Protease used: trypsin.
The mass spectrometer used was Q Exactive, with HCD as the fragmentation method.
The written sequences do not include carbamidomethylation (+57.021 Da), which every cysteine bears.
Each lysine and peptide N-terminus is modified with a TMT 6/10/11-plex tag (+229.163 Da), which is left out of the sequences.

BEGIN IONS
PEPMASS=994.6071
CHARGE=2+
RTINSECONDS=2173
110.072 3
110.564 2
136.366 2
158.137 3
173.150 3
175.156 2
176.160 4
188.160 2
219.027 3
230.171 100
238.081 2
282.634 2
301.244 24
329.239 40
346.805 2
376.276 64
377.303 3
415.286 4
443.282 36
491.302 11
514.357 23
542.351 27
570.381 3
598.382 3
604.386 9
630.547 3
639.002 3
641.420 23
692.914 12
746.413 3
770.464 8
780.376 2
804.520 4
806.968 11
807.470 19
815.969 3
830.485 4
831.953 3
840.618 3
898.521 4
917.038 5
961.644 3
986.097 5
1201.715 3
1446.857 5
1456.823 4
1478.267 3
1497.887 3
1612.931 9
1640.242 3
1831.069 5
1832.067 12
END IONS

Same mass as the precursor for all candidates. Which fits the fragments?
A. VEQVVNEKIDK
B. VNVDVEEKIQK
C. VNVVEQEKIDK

Option C: VNVVEQEKIDK.

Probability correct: 0.99
Peak assignments:
230.171,whole tag
301.244,a1+
329.239,b1+
376.276,y1+
415.286,a2+
443.282,b2+
491.302,y2+
514.357,a3+
542.351,b3+
604.386,y3+
641.420,b4+
692.914,b8++
770.464,b5+
806.968,b10++
807.470,b10++ iso1
830.485,y10++
898.521,b6+
961.644,y4+
986.097,p-NH3++
1201.715,y6-NH3+
1446.857,y8+
1612.931,b10+